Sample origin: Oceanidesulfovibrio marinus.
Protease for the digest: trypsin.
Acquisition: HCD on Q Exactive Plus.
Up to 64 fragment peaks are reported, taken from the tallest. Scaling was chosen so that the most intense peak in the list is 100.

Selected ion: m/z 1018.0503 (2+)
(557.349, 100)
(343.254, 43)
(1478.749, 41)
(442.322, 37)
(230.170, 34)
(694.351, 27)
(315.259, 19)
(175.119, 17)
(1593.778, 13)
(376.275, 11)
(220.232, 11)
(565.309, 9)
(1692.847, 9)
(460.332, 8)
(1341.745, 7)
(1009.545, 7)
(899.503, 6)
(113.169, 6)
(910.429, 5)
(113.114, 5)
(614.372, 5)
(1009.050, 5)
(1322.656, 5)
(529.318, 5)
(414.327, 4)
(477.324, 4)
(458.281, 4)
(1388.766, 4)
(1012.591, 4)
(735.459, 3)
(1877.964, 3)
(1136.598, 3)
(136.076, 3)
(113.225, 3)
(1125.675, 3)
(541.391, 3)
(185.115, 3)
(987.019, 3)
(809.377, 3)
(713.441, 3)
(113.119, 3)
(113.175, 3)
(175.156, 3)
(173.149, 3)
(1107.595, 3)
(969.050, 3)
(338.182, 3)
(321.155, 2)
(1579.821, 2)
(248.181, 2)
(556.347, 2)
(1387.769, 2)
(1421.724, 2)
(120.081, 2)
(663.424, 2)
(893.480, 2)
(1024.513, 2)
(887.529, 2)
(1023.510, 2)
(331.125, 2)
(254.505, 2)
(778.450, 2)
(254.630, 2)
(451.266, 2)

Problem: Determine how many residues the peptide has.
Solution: Its length is 16 residues.

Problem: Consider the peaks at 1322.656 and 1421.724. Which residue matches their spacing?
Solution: The step is 99.068; valine (V) has residue mass 99.068 and matches it.

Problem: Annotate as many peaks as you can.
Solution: [(175.12, "y1 +R"), (338.18, "y2 +Y"), (451.27, "y3 +L"), (565.31, "y4 +N"), (694.35, "y5 +E"), (809.38, "y6 +D"), (910.43, "y7 +T"), (1023.51, "y8 +L"), (1136.60, "y9 +L"), (1322.66, "y11 +GE"), (1421.72, "y12 +V"), (1478.75, "y13 +G"), (1593.78, "y14 +N(+0.98)"), (1692.85, "y15 +V"), (343.25, "b1 +(+229.16)-I"), (442.32, "b2 +V"), (557.35, "b3 +N(+0.98)"), (614.37, "b4 +G"), (713.44, "b5 +V"), (899.50, "b7 +GE"), (1012.59, "b8 +L"), (1125.68, "b9 +L"), (1341.75, "b11 +TD"), (321.16, "y2-NH3"), (315.26, "a1"), (414.33, "a2"), (1009.05, "prec-H2O 2+"), (1009.55, "prec-NH3 2+"), (136.08, "Y immonium"), (230.17, "cleaved tag"), (1024.51, "y8 iso1")]

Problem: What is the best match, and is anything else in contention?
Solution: (+229.16)-IVN(+0.98)GVGELLTDENLYR
Probability correct: 0.99

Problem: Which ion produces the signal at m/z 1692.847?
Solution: m/z 1692.847 is due to y15, that is, the last 15 residues (VNGVGELLTDENLYR), charge 1+.